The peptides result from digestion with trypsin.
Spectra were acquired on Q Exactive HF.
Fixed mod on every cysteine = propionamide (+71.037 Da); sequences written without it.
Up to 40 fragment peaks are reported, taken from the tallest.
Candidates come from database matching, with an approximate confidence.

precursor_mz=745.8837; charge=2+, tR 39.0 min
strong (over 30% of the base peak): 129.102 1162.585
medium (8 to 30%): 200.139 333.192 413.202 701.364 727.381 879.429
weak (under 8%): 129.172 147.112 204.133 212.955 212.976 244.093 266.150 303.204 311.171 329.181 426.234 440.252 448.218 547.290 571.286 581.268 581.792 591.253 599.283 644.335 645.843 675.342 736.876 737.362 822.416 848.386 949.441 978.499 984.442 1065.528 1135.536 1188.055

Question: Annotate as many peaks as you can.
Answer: 333.192 is y3 +ASR; 675.342 is y6 +VNE; 822.416 is y7 +F; 879.429 is y8 +G; 978.499 is y9 +V; 1065.528 is y10 +S; 1162.585 is y11 +P; 581.792 is y11^2+; 645.843 is y12^2+ +K; 329.181 is b3 +(+42.01)-SAK; 426.234 is b4 +P; 311.171 is b3-18; 571.286 is b11-17^2+; 736.876 is prec-18^2+; 737.362 is prec-17^2+; 200.139 is AK internal; 244.093 is NE internal

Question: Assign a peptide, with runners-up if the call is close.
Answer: (+42.01)-SAKPSVGFVNEASR (99%)

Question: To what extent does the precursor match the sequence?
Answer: The mass error is +0.2 ppm, as the calculated m/z is 745.8835.

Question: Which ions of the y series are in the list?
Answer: y3, y6, y7, y8, y9, y10, y11 and y12.